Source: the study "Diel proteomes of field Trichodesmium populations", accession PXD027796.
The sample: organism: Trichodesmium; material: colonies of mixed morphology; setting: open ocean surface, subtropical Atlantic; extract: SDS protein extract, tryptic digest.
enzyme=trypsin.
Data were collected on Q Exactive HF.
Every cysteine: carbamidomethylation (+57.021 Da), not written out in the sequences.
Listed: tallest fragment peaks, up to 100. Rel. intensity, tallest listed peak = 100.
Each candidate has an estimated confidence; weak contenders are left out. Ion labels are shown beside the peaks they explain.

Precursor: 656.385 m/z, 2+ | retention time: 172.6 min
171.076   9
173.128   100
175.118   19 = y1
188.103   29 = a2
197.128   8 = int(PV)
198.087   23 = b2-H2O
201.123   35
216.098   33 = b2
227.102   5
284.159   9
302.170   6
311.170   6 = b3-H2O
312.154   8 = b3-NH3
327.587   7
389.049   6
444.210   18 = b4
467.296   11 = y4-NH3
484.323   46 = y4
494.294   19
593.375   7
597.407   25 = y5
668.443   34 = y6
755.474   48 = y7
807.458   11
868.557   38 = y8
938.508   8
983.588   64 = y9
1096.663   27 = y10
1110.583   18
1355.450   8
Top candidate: NTLDLSAIPVLR
Estimated probability: 99%
Alternatives: -
PTMs: none
Molecular formula: C58H102N16O18
Calculated monoisotopic mass: 1310.7558 Da
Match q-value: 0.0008
Neutral mass: 1310.755 Da
Residues the ladder does not order: N1-T2, P9-L11
Probable co-eluting peptide: TVTAMDVVYALK (2+, m/z 655.85): 201.123 b2, 302.170 b3, 494.294 y4, 807.458 y7, 1110.583 y10